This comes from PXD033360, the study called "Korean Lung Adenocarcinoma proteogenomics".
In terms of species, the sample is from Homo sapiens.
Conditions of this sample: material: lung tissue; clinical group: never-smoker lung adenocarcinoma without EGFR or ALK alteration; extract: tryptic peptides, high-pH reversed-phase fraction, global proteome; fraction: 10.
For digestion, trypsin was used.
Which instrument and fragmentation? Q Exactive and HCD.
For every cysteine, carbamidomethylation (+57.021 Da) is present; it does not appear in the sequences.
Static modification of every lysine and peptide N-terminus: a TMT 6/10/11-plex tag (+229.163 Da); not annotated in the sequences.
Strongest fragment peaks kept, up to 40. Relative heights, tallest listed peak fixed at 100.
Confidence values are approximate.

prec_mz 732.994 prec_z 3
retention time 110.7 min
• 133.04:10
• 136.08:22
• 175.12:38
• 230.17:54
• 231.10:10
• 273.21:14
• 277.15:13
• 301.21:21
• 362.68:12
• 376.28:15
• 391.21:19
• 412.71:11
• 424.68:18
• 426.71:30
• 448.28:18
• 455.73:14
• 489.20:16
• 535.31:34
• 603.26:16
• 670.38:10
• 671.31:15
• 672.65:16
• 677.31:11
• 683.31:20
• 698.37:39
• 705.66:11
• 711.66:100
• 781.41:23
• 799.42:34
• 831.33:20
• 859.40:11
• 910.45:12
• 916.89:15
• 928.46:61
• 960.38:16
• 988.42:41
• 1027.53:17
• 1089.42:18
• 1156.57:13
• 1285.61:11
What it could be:
* AFSYTEVEECGCM[Oxidation]GRR (confidence 0.99)
Bonds covered: 10 of 15
Neutral mass: 2195.960 Da
Fragment matches: 711.66 [precursor-CH4SO+++], 928.46 [b6+], 230.17 [cleaved tag], 698.37 [b4+], 175.12 [y1+], 535.31 [b3+], 799.42 [b5+], 781.41 [b5-H2O+], 136.08 [imm. Y], 301.21 [b1+], 448.28 [b2+], 1027.53 [b7+], 273.21 [a1+], 1156.57 [b8+], 910.45 [b6-H2O+], 1285.61 [b9+], 670.38 [a4+], 133.04 [imm. C(cam)]